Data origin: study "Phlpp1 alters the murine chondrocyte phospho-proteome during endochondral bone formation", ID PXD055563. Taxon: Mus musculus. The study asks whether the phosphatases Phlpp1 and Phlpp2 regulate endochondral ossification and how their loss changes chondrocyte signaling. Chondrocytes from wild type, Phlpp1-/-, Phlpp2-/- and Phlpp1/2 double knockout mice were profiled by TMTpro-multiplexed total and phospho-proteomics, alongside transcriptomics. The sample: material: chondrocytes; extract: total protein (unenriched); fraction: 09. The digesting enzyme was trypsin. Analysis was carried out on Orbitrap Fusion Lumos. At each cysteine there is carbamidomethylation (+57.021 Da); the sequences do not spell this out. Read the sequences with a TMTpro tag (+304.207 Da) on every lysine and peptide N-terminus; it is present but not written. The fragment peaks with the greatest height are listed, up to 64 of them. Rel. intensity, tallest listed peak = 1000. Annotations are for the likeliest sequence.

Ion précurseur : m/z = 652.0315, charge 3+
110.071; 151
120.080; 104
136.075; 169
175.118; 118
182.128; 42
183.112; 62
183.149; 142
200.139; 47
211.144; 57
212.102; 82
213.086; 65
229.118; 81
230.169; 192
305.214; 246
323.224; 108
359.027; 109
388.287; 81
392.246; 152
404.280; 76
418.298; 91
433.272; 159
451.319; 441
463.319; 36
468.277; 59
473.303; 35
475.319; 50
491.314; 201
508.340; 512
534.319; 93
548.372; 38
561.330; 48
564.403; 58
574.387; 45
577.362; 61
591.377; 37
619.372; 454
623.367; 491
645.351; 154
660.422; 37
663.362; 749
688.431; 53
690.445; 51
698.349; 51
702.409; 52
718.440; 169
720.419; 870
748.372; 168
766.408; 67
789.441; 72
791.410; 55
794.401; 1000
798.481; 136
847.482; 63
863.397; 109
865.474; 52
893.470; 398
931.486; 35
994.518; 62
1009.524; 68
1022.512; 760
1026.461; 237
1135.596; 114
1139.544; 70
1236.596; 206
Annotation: 451.319 y1 | 508.340 y2 | 623.367 y3 | 720.419 y4 | 433.272 b1 | 534.319 b2 | 663.362 b3 | 794.401 b4 | 893.470 b5 | 1022.512 b6 | 1135.596 b7 | 491.314 y2-NH3 | 702.409 y4-H2O | 645.351 b3-H2O | 766.408 a4 | 865.474 a5 | 994.518 a6 | 213.086 internal-PN[Deamidated] | 229.118 internal-VE | 305.214 whole tag
Proposed peptide: QTEMVELVPN[Deamidated]GK
Estimated confidence: confident, 99%
Molecular formula: C73[13C]14H146N16[15N]4O27S | Calculated monoisotopic mass: 1953.0738 Da | Matched intensity: 61% | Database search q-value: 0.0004 | Precursor neutral mass: 1953.073 Da